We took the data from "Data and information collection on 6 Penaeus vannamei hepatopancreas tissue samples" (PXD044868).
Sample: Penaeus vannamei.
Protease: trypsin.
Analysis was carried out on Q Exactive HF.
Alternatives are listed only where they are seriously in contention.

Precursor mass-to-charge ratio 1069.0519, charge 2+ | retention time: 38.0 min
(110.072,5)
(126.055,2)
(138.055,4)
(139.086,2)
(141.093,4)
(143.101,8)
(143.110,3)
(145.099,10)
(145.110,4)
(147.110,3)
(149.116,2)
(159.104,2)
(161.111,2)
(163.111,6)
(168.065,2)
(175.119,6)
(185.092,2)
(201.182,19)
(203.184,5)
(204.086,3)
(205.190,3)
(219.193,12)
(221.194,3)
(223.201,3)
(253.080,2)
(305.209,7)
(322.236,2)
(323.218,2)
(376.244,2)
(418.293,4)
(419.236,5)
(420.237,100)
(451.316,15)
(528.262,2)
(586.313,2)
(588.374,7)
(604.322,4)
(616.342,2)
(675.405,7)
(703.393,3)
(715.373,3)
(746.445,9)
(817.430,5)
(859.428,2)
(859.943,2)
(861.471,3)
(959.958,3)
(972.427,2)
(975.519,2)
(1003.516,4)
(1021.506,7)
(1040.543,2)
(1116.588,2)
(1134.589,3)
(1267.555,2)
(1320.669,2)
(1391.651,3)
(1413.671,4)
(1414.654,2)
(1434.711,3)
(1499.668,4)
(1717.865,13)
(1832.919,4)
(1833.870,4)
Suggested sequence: [+304.2054]-DPSVNWIC[+57.0215]DASHK[+304.2054]
Chance of being right: 99%
Mods: an iTRAQ 8-plex tag on the N-terminus, carbamidomethylation on C8 and an iTRAQ 8-plex tag on K13
Molecular formula: C79[13C]14H145N25[15N]2O28S
Share of listed intensity explained: 56%
Backbone bonds with an ion: 11 of 12
Protein: Ribosomal protein L15 (C7M84_003377, A0A423TN92)
Protein positions: 145-157
Protein's organism: Penaeus vannamei
Order taken from the database: P2-S3
Matched peaks: 110.07 [H immonium] | 185.09 [internal PS] | 305.21 [intact tag] | 420.24 [b1] | 451.32 [y1] | 586.31 [b3-H2O] | 588.37 [y2] | 604.32 [b3] | 675.41 [y3] | 703.39 [b4] | 746.45 [y4] | 817.43 [b5] | 859.43 [y12^2+] | 861.47 [y5] | 975.52 [a6] | 1003.52 [b6] | 1021.51 [y6] | 1116.59 [b7] | 1134.59 [y7] | 1320.67 [y8] | 1391.65 [b9] | 1434.71 [y9] | 1717.87 [y12]